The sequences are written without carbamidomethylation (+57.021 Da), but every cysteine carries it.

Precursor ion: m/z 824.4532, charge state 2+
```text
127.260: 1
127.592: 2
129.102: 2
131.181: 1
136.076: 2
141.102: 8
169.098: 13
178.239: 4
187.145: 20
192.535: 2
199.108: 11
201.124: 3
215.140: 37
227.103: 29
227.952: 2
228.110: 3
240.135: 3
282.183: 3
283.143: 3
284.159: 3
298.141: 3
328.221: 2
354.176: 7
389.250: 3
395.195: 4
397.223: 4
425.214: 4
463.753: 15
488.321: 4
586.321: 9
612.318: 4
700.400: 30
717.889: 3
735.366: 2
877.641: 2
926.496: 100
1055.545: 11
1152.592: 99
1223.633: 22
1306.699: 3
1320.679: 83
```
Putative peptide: TLLPAPEPEPDVTLR (99%)
Modifications: none | Chemical formula: C74H122N18O24 | Explained intensity: 90% | Backbone bonds with an ion: 9 of 14 | From protein: Rho GTPase-activating protein 44-like isoform X1 (LOC113492030, A0A7E5V9Z6) | Taxon: Trichoplusia ni | Order not fixed by the main ion series: T1-L2, P8-E9, P10-D11, T13-R15
Fragment matches:
y3: 389.250
y4: 488.321
y6: 700.400
y8: 926.496
y8^2+: 463.753
y9: 1055.545
y10: 1152.592
y11: 1223.633
y11^2+: 612.318
y12: 1320.679
b2: 215.140
b3: 328.221
y5-17: 586.321
a2: 187.145
int PA-28: 141.102
int PA: 169.098
int PE-28: 199.108
int VT: 201.124
int PE: 227.103
int LPA: 282.183
int APE: 298.141
int PAPE: 395.195

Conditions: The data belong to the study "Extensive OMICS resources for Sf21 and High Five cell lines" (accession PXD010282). The study's record names Spodoptera frugiperda and Trichoplusia ni. Sample details: strain: High Five; material: cells; extract: tryptic peptides, high pH reversed-phase prefractionated; method: MaxQuant Andromeda peak list, HCD FTMS. Digestion protease: trypsin. Charge deconvolution was applied to those fragments whose charge was readable.